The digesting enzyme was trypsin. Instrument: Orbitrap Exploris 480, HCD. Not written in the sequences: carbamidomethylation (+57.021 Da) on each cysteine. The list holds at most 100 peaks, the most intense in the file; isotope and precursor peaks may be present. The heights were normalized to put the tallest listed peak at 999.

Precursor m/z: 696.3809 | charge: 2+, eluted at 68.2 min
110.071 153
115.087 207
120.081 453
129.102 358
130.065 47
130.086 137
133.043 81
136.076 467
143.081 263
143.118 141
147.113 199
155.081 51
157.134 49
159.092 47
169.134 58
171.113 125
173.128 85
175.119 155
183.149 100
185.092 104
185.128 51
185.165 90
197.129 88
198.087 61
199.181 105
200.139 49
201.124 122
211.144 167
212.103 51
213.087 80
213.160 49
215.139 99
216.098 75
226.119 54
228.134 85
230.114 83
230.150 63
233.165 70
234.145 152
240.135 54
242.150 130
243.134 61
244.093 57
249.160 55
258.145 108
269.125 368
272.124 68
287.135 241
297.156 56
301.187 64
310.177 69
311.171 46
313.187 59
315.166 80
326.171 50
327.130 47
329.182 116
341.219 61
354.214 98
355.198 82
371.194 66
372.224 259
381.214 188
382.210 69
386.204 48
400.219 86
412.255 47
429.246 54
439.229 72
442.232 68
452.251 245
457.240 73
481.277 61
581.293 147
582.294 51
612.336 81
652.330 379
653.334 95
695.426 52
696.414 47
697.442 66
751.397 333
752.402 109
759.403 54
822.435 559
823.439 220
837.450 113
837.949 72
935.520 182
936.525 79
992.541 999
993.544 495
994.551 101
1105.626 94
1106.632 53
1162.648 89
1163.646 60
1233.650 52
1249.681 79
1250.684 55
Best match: AASGIGLAVAEAFSK
Estimated confidence: 0.99
Runners-up: none in contention
Elemental formula: C62H102N16O20
Theoretical neutral mass: 1390.7456 Da
Explained intensity: 70%
Bond coverage: 13 of 14
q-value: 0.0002
Neutral mass: 1390.747 Da
Termini: one end was not made by the enzyme
Assigned peaks: a2 = 115.087; imm F = 120.081; y1-H2O = 129.102; y1-NH3 = 130.086; b2 = 143.081; internal GI-CO = 143.118; y1 = 147.113; internal LA-CO = 157.134; internal GI = 171.113; internal LA = 185.128; internal ASG-H2O = 198.087; b3-H2O = 212.103; internal ASG = 216.098; internal GIG = 228.134; b3 = 230.114; y2 = 234.145; internal SGI-H2O = 240.135; internal GLA = 242.150; internal SGI = 258.145; b4-H2O = 269.125; internal AEA = 272.124; b4 = 287.135; internal SGIG = 315.166; internal ASGI = 329.182; internal GIGL = 341.219; internal AVAE = 371.194; a5 = 372.224; y3 = 381.214; b5-H2O = 382.210; b5 = 400.219; a6 = 429.246; b6-H2O = 439.229; y4 = 452.251; b6 = 457.240; y5 = 581.293; y5 13C = 582.294; y6 = 652.330; y6 13C = 653.334; y7 = 751.397; y7 13C = 752.402; y8 = 822.435; y8 13C = 823.439; y9 = 935.520; y9 13C = 936.525; y10 = 992.541; y10 13C = 993.544; y10 13C2 = 994.551; y11 = 1105.626; y11 13C = 1106.632; y12 = 1162.648; y12 13C = 1163.646; y13 = 1249.681; y13 13C = 1250.684